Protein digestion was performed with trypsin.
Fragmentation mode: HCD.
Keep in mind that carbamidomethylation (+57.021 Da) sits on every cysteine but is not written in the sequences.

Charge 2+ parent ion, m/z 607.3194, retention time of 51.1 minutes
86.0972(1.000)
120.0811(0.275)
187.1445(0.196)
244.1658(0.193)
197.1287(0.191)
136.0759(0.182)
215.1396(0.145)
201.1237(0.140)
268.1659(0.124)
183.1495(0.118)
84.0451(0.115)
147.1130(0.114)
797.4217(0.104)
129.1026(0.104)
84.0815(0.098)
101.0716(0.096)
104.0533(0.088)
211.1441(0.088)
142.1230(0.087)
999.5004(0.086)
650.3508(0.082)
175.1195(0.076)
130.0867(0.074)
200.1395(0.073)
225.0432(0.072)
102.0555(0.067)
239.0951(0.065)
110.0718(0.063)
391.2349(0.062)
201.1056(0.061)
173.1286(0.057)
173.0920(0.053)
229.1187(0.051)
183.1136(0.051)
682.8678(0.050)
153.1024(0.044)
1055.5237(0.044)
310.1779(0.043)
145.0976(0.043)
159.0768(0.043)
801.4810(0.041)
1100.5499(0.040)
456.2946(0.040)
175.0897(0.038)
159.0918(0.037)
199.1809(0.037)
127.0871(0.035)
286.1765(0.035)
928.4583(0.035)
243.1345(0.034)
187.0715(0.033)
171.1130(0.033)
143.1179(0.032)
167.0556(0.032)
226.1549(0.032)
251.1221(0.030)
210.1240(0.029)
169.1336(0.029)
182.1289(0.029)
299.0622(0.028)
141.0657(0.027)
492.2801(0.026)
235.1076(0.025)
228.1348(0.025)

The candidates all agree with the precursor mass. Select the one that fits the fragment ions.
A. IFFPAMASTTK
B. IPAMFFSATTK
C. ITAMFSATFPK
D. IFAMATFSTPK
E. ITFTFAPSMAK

Selected: C, ITAMFSATFPK. Ion matches (b and y): 2 for A, 3 for B, 11 for C, 3 for D and 4 for E.

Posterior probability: 0.99
Assignments:
* 84.0815 = immonium K-NH3
* 86.0972 = immonium L/I
* 104.0533 = immonium M
* 120.0811 = immonium F
* 129.1026 = y1-H2O
* 130.0867 = y1-NH3
* 141.0657 = int(SA-H2O)
* 145.0976 = int(TA-CO)
* 147.1130 = y1
* 159.0768 = int(SA)
* 173.0920 = int(TA)
* 187.1445 = a2
* 197.1287 = b2-H2O
* 215.1396 = b2
* 226.1549 = y2-H2O
* 235.1076 = int(FS)
* 244.1658 = y2
* 268.1659 = b3-H2O
* 286.1765 = b3
* 391.2349 = y3
* 492.2801 = y4
* 650.3508 = y6
* 797.4217 = y7
* 928.4583 = y8
* 999.5004 = y9
* 1100.5499 = y10